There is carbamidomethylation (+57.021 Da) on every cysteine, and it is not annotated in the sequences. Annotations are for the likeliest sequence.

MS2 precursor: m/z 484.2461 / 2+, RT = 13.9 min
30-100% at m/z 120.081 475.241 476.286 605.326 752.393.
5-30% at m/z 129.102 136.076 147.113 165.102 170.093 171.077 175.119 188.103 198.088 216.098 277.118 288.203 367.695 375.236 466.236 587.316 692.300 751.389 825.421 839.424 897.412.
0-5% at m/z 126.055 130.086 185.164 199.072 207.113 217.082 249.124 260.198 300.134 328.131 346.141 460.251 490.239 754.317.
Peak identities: 120.08 imm(F), 175.12 y1, 188.10 a2, 198.09 b2-H2O, 199.07 b2-NH3, 216.10 b2, 249.12 int(FE-CO), 277.12 int(FE), 288.20 y2, 346.14 b3-NH3, 367.70 y6-H2O++, 375.24 y3, 475.24 precursor-H2O++, 476.29 y4, 587.32 y5-H2O, 605.33 y5, 752.39 y6, 839.42 y7
Candidate: QSFETSIR
Conf.: very strong
Mods: none
Calculated mass: 966.4771 Da
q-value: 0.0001
Order taken from the database: none

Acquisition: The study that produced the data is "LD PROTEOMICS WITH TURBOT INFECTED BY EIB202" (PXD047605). Sampled organism(s): Scophthalmus maximus. The sample: material: liver lipid droplets; time: 48 hours post-injection; treatment: PBS injection (control). The peptides come from proteins digested with trypsin. The spectra come from Q Exactive HF, and fragmentation was by HCD.